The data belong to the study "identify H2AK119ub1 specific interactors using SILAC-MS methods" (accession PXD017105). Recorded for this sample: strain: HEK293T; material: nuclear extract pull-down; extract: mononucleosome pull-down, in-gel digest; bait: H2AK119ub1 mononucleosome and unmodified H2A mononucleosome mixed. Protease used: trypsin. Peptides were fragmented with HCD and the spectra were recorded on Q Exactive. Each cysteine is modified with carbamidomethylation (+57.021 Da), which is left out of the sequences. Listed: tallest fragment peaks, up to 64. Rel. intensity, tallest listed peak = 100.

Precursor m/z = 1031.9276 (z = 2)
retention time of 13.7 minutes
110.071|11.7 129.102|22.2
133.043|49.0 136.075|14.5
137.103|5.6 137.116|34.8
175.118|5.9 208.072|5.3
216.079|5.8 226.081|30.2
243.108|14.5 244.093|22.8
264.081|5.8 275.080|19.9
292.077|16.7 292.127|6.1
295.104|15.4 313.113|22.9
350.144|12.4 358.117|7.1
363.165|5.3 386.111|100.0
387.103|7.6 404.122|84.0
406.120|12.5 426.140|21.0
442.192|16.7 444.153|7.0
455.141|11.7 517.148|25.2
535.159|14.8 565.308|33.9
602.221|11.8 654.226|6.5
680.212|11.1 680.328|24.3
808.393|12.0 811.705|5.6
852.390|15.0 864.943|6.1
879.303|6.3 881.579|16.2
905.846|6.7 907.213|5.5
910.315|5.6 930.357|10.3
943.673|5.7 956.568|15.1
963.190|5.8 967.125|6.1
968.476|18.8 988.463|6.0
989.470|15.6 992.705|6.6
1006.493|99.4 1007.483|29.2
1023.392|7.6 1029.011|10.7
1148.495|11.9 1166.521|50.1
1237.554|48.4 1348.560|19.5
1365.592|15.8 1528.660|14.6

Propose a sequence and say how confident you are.
ENCMYQACPTQDCNK[+8.0142]K[+8.0142]
Confidence: almost certain

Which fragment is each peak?
ion	m/z
C(cam) immonium	133.043
Y immonium	136.075
y(1)-H2O	137.116
b(2)-H2O	226.081
b(2)	244.093
internal CM-CO	264.081
internal NC	275.080
internal CM	292.077
internal YQ	292.127
internal YQA	363.165
b(3)-H2O	386.111
b(3)	404.122
internal NCM	406.120
internal PTQD	442.192
internal CMY	455.141
b(4)-H2O	517.148
b(4)	535.159
y(4)	565.308
internal PTQDC	602.221
b(5)-H2O	680.212
y(5)	680.328
y(6)	808.393
b(7)-H2O	879.303
y(8)-NH3	989.470
y(8)	1006.493
prec-NH3 2+	1023.392
y(9)-H2O	1148.495
y(9)	1166.521
y(10)	1237.554
y(12)	1528.660

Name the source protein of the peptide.
Replication protein A 70 kDa DNA-binding subunit (RPA1, P27694), residues 474 to 489.

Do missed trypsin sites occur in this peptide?
None were missed.

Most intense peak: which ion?
m/z 386.111 corresponds to b(3)-H2O, i.e. the first 3 residues (ENC), charge 1+ after loss of water.